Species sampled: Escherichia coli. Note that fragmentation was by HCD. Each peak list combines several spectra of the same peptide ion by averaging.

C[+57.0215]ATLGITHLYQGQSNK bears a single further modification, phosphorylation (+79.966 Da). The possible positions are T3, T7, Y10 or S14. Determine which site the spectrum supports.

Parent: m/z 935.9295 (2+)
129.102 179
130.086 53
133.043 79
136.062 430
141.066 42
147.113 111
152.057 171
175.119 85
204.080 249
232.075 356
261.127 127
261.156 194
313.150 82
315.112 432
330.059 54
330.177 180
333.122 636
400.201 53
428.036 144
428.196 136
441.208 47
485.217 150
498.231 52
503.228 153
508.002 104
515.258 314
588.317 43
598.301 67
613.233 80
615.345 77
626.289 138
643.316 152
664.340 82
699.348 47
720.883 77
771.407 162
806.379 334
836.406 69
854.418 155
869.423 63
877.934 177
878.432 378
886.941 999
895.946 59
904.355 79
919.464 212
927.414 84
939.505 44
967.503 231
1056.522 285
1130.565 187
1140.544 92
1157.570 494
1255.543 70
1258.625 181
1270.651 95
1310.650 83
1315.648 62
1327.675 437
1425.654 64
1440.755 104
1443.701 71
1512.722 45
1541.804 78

Checked against y5 at 613.233, b10 at 1130.565 and b11 at 1258.625: S14 fits, no fit for Y10. Evidence: b9 at 967.503, b10 at 1130.565 and b11 at 1258.625. Fits S14. Does not fit T7. There is a fit between b3 at 333.122, b9 at 967.503 and b10 at 1130.565 and S14, and none between b3 at 333.122, b9 at 967.503 and b10 at 1130.565 and T3. S14 bears the modification, and the peptide is C[+57.0215]ATLGITHLYQGQS[+79.9663]NK.

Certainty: 0.99
Annotation:
y1 +K	147.113
y2 +N	261.156
y5 +GQS[+79.9663]	613.233
y7 +YQ	904.355
y10 +THL	1255.543
y12 +GI	1425.654
b2 +C[+57.0215]A	232.075
b3 +T	333.122
b5 +LG	503.228
b8 +ITH	854.418
b9 +L	967.503
b10 +Y	1130.565
b11 +Q	1258.625
b12 +G	1315.648
b13 +Q	1443.701
y1-H2O	129.102
y1-NH3	130.086
y3-H3PO4	330.177
y5-H3PO4	515.258
y6-H3PO4	643.316
y7-H3PO4	806.379
y8-H3PO4	919.464
y9-H3PO4	1056.522
y10-H3PO4	1157.570
y11-H3PO4	1270.651
y12-H3PO4	1327.675
y12-H3PO4++	664.340
y13-H3PO4	1440.755
y13-H3PO4++	720.883
y14-H3PO4	1541.804
y14-H3PO4++	771.407
b3-H2O	315.112
b4-H2O	428.196
b5-H2O	485.217
b6-H2O	598.301
b7-H2O	699.348
b8-H2O	836.406
b14-H3PO4	1512.722
a1	133.043
a2	204.080
a9	939.505
parent-H3PO4++	886.941
parent-NH3++	927.414